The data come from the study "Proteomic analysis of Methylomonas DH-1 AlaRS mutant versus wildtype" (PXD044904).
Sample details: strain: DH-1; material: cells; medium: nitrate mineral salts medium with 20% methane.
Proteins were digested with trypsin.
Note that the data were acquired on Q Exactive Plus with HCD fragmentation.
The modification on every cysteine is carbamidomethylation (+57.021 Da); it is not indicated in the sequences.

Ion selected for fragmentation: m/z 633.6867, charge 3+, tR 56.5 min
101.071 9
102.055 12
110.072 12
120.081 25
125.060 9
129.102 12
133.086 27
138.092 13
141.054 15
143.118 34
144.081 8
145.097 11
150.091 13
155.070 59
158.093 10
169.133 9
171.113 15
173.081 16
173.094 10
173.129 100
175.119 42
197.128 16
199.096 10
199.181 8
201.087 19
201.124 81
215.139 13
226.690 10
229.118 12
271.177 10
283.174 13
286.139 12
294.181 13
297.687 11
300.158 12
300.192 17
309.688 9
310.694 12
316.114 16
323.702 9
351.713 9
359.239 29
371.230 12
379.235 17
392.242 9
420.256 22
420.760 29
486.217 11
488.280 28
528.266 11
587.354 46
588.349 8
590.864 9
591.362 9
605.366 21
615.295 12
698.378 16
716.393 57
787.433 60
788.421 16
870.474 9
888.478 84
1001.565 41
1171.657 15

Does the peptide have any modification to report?
Negative.

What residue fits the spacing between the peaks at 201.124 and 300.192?
The residue matching the gap of 99.068 is valine (V), residue mass 99.068.

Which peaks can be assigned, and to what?
175.119 is y1 +R | 359.239 is y3 +AL | 488.280 is y4 +E | 587.354 is y5 +V | 294.181 is y5^2 | 716.393 is y6 +E | 787.433 is y7 +A | 888.478 is y8 +T | 1001.565 is y9 +I | 1171.657 is y11 +GI | 201.124 is b2 +SL | 300.192 is b3 +V | 371.230 is b4 +A | 615.295 is b6 +ED | 158.093 is y1-NH3 | 271.177 is y2-NH3 | 698.378 is y6-H2O | 870.474 is y8-H2O | 173.129 is a2 | 143.118 is internal-VA-CO | 145.097 is internal-TA-CO | 171.113 is internal-VA | 173.094 is internal-TA | 197.128 is internal-IT-H2O | 201.087 is internal-AE | 215.139 is internal-IT | 229.118 is internal-DL | 286.139 is internal-DLG | 300.158 is internal-VAE | 316.114 is internal-AED | 102.055 is immonium E

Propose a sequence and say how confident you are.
{"SLVAEDLGIITAEVEALR": 0.99}

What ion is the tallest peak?
Peak m/z 173.129 -> a2: the first 2 residues (SL), charge 1+, minus CO.

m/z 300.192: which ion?
Peak at m/z 300.192, assigned b3: the first 3 residues (SLV), charge 1+.